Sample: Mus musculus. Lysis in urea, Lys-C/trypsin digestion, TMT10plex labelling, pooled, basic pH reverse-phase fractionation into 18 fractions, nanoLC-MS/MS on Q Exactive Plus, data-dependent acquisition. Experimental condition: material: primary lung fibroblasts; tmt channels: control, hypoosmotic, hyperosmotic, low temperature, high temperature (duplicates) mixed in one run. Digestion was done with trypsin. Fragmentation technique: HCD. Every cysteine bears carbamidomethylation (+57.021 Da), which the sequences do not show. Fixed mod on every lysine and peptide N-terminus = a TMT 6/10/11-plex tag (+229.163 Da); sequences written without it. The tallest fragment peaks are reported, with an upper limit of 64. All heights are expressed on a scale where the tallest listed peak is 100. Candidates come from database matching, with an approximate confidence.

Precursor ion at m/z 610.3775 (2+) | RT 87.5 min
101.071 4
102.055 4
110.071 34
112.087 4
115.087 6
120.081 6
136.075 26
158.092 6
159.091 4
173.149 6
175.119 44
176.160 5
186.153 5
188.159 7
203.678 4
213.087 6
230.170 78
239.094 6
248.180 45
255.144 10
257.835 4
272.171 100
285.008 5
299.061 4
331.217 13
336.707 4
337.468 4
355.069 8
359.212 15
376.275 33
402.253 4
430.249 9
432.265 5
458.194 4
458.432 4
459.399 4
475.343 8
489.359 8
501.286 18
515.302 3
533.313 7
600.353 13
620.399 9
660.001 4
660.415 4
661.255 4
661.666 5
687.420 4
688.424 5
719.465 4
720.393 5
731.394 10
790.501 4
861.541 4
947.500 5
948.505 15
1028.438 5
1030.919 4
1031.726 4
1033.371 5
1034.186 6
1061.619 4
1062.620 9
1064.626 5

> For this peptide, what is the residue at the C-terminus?
Lysine [K].

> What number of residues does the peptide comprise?
7 residues long.

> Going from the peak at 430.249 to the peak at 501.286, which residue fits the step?
The spacing comes out at 71.037. That corresponds to alanine (A), residue mass 71.037.

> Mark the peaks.
- 102.055: immonium E
- 230.170: whole tag
- 331.217: a1
- 359.212: b1
- 376.275: y1
- 402.253: a2
- 430.249: b2
- 489.359: y2
- 501.286: b3
- 600.353: b4
- 620.399: y3
- 719.465: y4
- 731.394: b5
- 790.501: y5
- 861.541: y6

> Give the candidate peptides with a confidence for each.
EAAVMLK (0.99)